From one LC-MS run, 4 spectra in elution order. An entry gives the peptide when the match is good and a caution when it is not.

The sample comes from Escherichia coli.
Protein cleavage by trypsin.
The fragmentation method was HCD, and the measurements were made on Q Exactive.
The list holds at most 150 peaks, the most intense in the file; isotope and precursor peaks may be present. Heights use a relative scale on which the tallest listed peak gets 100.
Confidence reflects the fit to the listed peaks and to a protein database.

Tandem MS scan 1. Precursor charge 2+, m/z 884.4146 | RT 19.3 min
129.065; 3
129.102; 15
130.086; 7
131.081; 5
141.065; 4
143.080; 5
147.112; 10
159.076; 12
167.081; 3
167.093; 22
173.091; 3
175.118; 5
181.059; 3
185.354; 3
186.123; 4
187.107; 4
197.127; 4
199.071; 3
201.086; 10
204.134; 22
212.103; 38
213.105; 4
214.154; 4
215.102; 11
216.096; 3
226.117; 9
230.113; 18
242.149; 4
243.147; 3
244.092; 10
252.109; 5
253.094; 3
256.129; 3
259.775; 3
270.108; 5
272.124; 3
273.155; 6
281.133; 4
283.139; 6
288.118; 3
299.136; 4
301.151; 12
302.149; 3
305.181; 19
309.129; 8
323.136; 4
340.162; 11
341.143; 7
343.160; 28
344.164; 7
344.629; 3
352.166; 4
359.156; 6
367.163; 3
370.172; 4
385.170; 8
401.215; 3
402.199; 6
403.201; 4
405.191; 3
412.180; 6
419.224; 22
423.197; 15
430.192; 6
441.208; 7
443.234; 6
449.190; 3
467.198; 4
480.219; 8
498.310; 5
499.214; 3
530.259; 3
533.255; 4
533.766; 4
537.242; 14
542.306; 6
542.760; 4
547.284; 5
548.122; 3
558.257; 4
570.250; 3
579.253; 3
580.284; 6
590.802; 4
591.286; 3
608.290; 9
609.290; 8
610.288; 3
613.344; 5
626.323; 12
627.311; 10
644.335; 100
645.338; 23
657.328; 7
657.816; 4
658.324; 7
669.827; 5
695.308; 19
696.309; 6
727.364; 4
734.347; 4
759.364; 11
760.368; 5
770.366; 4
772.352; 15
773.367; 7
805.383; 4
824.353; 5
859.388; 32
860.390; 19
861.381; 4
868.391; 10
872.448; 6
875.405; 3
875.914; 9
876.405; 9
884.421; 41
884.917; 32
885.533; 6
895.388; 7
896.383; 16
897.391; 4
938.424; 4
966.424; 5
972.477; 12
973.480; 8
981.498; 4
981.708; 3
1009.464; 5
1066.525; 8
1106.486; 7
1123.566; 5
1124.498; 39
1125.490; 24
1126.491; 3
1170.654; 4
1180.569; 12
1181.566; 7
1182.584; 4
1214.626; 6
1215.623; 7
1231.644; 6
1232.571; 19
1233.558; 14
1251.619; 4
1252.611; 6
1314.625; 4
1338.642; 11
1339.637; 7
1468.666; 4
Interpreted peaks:
147.112 → y1 +K
204.134 → y2 +G
305.181 → y3 +T
419.224 → y4 +N
547.284 → y5 +Q
644.335 → y6 +P
759.364 → y7 +D
872.448 → y8 +L
1066.525 → y9 +H[Carbamidomethyl]
533.766 → y9 2+
1180.569 → y11 +GG
1251.619 → y12 +A
1338.642 → y13 +S
669.827 → y13 2+
734.347 → y14 2+ +E
805.383 → y16 2+ +AA
159.076 → b2 +AS
230.113 → b3 +A
301.151 → b4 +A
430.192 → b5 +E
896.383 → b10
1009.464 → b11 +L
1124.498 → b12 +D
129.102 → y1-H2O
130.086 → y1-NH3
186.123 → y2-H2O
187.107 → y2-NH3
401.215 → y4-H2O
402.199 → y4-NH3
530.259 → y5-NH3
626.323 → y6-H2O
627.311 → y6-NH3
141.065 → b2-H2O
212.103 → b3-H2O
283.139 → b4-H2O
412.180 → b5-H2O
499.214 → b6-H2O
570.250 → b7-H2O
1106.486 → b12-H2O
131.081 → a2
273.155 → a4
868.391 → a10
875.405 → parent-H2O 2+
875.914 → parent-NH3 2+
884.421 → parent 2+
129.065 → internal-AG
143.080 → internal-AA
173.091 → internal-AE-CO
201.086 → internal-AE
216.096 → internal-NT
226.117 → internal-PQ
252.109 → internal-GH[Carbamidomethyl]
270.108 → internal-AES-H2O
272.124 → internal-AAE
288.118 → internal-AES
309.129 → internal-GGH[Carbamidomethyl]
340.162 → internal-PQN
341.143 → internal-DPQ
359.156 → internal-SAAE
423.197 → internal-H[Carbamidomethyl]LD
441.208 → internal-PQNT
480.219 → internal-GH[Carbamidomethyl]LD
213.105 → b3-H2O iso1
645.338 → y6 iso1
760.368 → y7 iso1
884.917 → parent 2+ iso1
897.391 → b10 iso1
1181.566 → y11 iso1
1339.637 → y13 iso1
Ranking:
1. ASAAESAGGH[Carbamidomethyl]LDPQNTGK [likely]

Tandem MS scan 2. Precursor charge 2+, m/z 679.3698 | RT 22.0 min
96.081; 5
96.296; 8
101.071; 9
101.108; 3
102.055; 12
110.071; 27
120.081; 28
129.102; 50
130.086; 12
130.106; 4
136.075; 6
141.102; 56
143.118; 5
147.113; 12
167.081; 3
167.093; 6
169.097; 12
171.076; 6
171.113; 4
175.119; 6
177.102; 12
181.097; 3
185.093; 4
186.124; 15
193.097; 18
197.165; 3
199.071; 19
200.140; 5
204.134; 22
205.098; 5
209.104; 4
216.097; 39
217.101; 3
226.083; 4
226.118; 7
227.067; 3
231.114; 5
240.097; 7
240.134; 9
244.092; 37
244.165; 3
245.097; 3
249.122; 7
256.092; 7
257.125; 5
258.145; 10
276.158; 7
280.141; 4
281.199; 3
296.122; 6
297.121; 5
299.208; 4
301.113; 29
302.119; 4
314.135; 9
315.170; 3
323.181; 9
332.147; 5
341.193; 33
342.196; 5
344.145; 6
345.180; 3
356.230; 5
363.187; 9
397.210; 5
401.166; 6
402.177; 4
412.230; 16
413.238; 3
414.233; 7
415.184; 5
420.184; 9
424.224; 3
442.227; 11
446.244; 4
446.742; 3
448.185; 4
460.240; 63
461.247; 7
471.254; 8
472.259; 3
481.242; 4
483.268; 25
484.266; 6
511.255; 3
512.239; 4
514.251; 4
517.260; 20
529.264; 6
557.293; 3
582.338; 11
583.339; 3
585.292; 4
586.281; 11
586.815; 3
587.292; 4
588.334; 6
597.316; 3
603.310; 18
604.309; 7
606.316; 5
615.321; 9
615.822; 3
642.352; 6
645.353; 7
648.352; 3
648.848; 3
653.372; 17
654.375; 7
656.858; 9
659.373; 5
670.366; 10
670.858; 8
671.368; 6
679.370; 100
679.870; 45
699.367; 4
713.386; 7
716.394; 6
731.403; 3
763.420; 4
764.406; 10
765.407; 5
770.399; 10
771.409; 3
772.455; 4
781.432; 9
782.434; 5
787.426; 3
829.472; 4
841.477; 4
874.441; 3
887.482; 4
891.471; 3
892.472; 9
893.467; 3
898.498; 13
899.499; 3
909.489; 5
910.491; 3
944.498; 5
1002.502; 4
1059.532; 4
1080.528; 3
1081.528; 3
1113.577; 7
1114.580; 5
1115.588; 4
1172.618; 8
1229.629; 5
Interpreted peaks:
147.113 → y1 +K
276.158 → y2 +E
363.187 → y3 +S
460.240 → y4 +P
645.353 → y5 +K[Carbamidomethyl]
716.394 → y6 +A
829.472 → y7 +L
944.498 → y8 +D
1059.532 → y9 +D
1172.618 → y10 +L
586.815 → y10 2+
1229.629 → y11 +G
615.321 → y11 2+
186.124 → b2 +KG
299.208 → b3 +L
414.233 → b4 +D
529.264 → b5 +D
642.352 → b6 +L
713.386 → b7 +A
898.498 → b8 +K[Carbamidomethyl]
606.316 → b11 2+ +PSE
129.102 → y1-H2O
130.086 → y1-NH3
258.145 → y2-H2O
345.180 → y3-H2O
442.227 → y4-H2O
699.367 → y6-NH3
169.097 → b2-NH3
281.199 → b3-H2O
397.210 → b4-NH3
511.255 → b5-H2O
512.239 → b5-NH3
597.316 → b11-H2O 2+
101.108 → a1
670.366 → parent-H2O 2+
670.858 → parent-NH3 2+
679.370 → parent 2+
296.122 → internal-PSE-H2O
314.135 → internal-PSE
344.145 → internal-LDD
401.166 → internal-GLDD
415.184 → internal-DDLA
102.055 → immonium E
130.106 → y1-H2O iso1
461.247 → y4 iso1
615.822 → y11 2+ iso1
679.870 → parent 2+ iso1
899.499 → b8 iso1
Ranking:
1. KGLDDLAK[Carbamidomethyl]PSEK [long shot]
2. KGLDD[Carbamidomethyl]LAKPSEK [long shot]
3. KGLD[Carbamidomethyl]DLAKPSEK [long shot]
Too few site-determining ions to place the modification firmly.

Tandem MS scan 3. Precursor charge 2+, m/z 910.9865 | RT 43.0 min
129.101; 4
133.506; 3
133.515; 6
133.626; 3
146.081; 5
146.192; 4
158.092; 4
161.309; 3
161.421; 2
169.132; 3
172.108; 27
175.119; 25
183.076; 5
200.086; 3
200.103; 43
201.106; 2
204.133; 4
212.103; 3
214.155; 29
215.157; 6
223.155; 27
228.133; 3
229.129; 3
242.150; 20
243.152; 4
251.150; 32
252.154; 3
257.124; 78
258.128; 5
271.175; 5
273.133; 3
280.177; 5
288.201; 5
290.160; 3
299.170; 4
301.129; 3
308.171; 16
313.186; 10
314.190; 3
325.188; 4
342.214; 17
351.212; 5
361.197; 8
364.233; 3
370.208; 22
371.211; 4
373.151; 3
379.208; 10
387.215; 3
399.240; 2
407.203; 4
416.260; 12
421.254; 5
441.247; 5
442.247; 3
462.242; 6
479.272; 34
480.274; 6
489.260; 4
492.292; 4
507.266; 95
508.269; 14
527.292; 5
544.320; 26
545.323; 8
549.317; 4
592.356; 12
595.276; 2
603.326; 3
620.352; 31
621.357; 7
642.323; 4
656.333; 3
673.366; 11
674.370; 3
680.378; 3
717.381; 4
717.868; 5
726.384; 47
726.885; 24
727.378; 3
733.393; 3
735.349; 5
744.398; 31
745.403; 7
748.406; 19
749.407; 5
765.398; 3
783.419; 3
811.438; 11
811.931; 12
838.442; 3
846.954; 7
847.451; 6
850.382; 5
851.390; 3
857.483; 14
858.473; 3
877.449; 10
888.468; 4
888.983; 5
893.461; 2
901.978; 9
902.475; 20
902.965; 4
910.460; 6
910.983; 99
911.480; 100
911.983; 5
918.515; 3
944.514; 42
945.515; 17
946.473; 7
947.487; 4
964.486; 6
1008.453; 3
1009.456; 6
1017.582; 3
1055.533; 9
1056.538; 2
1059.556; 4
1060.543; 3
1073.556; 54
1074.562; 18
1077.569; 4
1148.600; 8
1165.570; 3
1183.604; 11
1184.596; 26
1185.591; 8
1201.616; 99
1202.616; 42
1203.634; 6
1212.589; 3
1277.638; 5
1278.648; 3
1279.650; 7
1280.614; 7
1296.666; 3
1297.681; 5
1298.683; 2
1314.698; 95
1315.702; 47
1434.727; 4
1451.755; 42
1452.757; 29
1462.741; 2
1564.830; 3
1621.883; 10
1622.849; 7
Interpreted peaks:
175.119 → y1 +R
288.201 → y2 +L
416.260 → y4 +GA
544.320 → y5 +Q
673.366 → y6 +E
744.398 → y7 +A
857.483 → y8 +I
944.514 → y9 +S
1073.556 → y10 +E
1201.616 → y11 +Q
1314.698 → y12 +L
1451.755 → y13 +H
726.384 → y13 2+
1564.830 → y14 +L
811.438 → y15 2+ +G
846.954 → y16 2+ +A
200.103 → b2 +[Carbamidomethyl]-AA
257.124 → b3 +G
370.208 → b4 +L
507.266 → b5 +H
620.352 → b6 +L
748.406 → b7 +Q
877.449 → b8 +E
964.486 → b9 +S
1077.569 → b10 +I
1148.600 → b11 +A
1277.638 → b12 +E
1462.741 → b14 +QG
158.092 → y1-NH3
271.175 → y2-NH3
342.214 → y3-NH3
527.292 → y5-NH3
656.333 → y6-NH3
727.378 → y7-NH3
1055.533 → y10-H2O
1183.604 → y11-H2O
1184.596 → y11-NH3
1297.681 → y12-NH3
1434.727 → y13-NH3
717.381 → y13-H2O 2+
717.868 → y13-NH3 2+
838.442 → y16-NH3 2+
489.260 → b5-H2O
946.473 → b9-H2O
1059.556 → b10-H2O
1060.543 → b10-NH3
172.108 → a2
229.129 → a3
479.272 → a5
592.356 → a6
901.978 → parent-H2O 2+
902.475 → parent-NH3 2+
910.983 → parent 2+
214.155 → internal-LQ-CO
223.155 → internal-LH-CO
242.150 → internal-LQ
251.150 → internal-LH
308.171 → internal-GLH
364.233 → internal-LHL
379.208 → internal-HLQ
421.254 → internal-GLHL
492.292 → internal-LHLQ
201.106 → b2 iso1
215.157 → internal-LQ-CO iso1
243.152 → internal-LQ iso1
252.154 → internal-LH iso1
258.128 → b3 iso1
371.211 → b4 iso1
480.274 → a5 iso1
508.269 → b5 iso1
545.323 → y5 iso1
621.357 → b6 iso1
674.370 → y6 iso1
726.885 → y13 2+ iso1
745.403 → y7 iso1
749.407 → b7 iso1
847.451 → y16 2+ iso1
911.480 → parent 2+ iso1
911.983 → parent 2+ iso2
945.515 → y9 iso1
1056.538 → y10-H2O iso1
1074.562 → y10 iso1
1185.591 → y11-NH3 iso1
1202.616 → y11 iso1
1278.648 → b12 iso1
1298.683 → y12-NH3 iso1
1315.702 → y12 iso1
1452.757 → y13 iso1
Ranking:
1. [Carbamidomethyl]-AAGLHLQESIAEQGALR [very likely]
Calculated mass: 1819.9541 Da | Mass error: +2.4 ppm | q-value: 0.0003 | Residues whose order the peaks leave open: none

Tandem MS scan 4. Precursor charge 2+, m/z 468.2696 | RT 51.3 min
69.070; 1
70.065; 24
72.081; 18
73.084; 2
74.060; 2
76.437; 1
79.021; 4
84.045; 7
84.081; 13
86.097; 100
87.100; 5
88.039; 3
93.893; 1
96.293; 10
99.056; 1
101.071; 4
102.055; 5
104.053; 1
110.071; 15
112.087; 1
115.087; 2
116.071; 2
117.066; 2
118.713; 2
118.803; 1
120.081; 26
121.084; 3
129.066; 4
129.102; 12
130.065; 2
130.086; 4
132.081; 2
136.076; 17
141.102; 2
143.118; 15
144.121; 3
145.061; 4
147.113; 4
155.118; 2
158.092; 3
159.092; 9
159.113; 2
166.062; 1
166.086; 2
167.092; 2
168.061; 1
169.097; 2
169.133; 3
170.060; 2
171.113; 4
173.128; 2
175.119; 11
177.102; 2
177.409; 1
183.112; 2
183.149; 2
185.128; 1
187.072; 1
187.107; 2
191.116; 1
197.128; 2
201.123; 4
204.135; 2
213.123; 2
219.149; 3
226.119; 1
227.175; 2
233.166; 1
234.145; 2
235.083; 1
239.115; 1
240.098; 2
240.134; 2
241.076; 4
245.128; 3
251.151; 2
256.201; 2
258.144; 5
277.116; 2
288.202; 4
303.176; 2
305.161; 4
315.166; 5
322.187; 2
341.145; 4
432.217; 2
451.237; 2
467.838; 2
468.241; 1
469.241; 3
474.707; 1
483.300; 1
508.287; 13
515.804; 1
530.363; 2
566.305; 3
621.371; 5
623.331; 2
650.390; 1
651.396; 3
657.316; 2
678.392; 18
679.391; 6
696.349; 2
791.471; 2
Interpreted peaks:
175.119 → y1 +R
322.187 → y2 +F
508.287 → y4 +SV
621.371 → y5 +I
678.392 → y6 +G
791.471 → y7 +L
145.061 → b2 +SG
258.144 → b3 +L
315.166 → b4 +G
158.092 → y1-NH3
305.161 → y2-NH3
240.134 → b3-H2O
117.066 → a2
143.118 → internal-GL-CO
159.113 → internal-SV-CO
169.097 → internal-SV-H2O
171.113 → internal-GL
173.128 → internal-IS-CO
183.112 → internal-IS-H2O
187.107 → internal-SV
201.123 → internal-IS
72.081 → immonium V
86.097 → immonium L/I
112.087 → immonium R-NH3
120.081 → immonium F
73.084 → immonium V iso1
87.100 → immonium L/I iso1
121.084 → immonium F iso1
144.121 → internal-GL-CO iso1
679.391 → y6 iso1
Ranking:
1. SGLGISVFR [near certain]
Calculated mass: 934.5236 Da | Mass error: +1.1 ppm | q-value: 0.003 | Residues whose order the peaks leave open: S1-G2, S6-V7